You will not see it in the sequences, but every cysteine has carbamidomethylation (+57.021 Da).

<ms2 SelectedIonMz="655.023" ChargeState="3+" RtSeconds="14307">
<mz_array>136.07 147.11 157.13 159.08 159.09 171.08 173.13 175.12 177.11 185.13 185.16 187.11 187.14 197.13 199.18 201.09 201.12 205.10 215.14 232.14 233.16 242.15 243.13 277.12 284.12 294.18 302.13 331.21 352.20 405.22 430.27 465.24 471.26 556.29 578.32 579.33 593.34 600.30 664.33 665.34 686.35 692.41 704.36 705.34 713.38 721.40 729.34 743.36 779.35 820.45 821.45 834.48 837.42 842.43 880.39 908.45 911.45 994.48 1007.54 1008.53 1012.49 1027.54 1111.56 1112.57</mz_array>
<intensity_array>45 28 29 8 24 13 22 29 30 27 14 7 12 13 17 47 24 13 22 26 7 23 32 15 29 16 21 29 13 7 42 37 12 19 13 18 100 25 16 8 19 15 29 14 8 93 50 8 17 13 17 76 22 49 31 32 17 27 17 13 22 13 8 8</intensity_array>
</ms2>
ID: PLLM(+15.99)EEISTVLQYVVGR (very high)
Modified residues: oxidation on M4 | Molecular formula: C88H147N21O27S | Monoisotopic mass: 1962.0496 Da | Explained intensity: 51% | Bond coverage: 11 of 16 | Source protein: Nuclear pore complex protein Nup205 (NUP205, Q92621) | Species: Homo sapiens
Peak annotations: 175.12 -> y1 | 232.14 -> y2 | 331.21 -> y3 | 430.27 -> y4 | 593.34 -> y5 | 721.40 -> y6 | 834.48 -> y7 | 471.26 -> b4 | 600.30 -> b5 | 729.34 -> b6 | 842.43 -> b7 | 704.36 -> y6-NH3 | 665.34 -> b6-CH4SO | 911.45 -> b8-H2O | 1012.49 -> b9-H2O | 1111.56 -> b10-H2O | 173.13 -> int(IS-CO) | 201.12 -> int(IS) | 215.14 -> int(EI-CO) | 242.15 -> int(LQ) | 243.13 -> int(EI) | 136.07 -> imm(Y) | 1112.57 -> b10-H2O+i
Probably mixed in: IATGEQLLEALELLGNFK (3+, m/z 653.70): 147.11 -> y1 | 185.13 -> b2 | 294.18 -> y2 | 465.24 -> y4 | 578.32 -> y5 | 713.38 -> b7 | 820.45 -> y7

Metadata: Biological source: Homo sapiens. Conditions of this sample: material: cultured cells; medium: RPMI 1640 with 10% fetal calf serum. Peptides were generated by digestion with trypsin. The peptide ions were fragmented by HCD.